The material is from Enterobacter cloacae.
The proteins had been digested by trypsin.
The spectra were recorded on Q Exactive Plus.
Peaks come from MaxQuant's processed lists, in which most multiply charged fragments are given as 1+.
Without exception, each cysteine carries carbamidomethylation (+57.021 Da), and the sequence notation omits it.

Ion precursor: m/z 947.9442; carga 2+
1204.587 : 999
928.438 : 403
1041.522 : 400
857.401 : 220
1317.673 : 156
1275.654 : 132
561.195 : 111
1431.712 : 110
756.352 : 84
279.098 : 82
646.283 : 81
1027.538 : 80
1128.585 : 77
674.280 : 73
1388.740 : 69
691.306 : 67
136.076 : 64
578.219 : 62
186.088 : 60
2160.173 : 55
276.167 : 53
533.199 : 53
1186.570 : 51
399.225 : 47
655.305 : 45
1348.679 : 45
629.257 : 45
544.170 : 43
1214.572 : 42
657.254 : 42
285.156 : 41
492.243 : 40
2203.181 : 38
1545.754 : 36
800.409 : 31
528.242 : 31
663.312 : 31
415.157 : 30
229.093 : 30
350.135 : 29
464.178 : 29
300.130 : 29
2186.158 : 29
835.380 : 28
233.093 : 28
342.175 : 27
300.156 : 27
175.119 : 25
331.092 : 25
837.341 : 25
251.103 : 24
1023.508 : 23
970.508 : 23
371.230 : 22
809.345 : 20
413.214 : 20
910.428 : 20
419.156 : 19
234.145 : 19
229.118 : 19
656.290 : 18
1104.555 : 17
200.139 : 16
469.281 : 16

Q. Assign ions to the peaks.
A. imm(Y) 136.08, y1 175.12, internal-AN 186.09, internal-NN 229.09, a2 251.10, y2 276.17, b2 279.10, internal-ANN 300.13, internal-NNI 342.18, b3 350.14, internal-ANNI 413.21, internal-DANN 415.16, b4 464.18, y4 492.24, b5-NH3 561.20, b5 578.22, y5 655.31, a6 663.31, b6-NH3 674.28, b6 691.31, y6 756.35, b7-NH3 837.34, y7 857.40, y8-H2O 910.43, y8 928.44, y9-H2O 1023.51, y9 1041.52, y10-H2O 1186.57, y10 1204.59, y11 1317.67, y12 1431.71, y13 1545.75

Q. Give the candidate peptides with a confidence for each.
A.
  YDANNIYLATTYSETR 99%

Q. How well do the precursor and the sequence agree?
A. Theoretical m/z 947.9445; mass error -0.3 ppm.

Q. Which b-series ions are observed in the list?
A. b2, b3, b4, b5 and b6.

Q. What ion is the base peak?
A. It is y10 at m/z 1204.587: the last 10 residues (YLATTYSETR), charge 1+.

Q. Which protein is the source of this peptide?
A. Phosphoporin PhoE (WP5S18C02_24340, A0A6S5JUV5), residues 242 to 257; the same sequence is also encoded elsewhere (other genes: 4).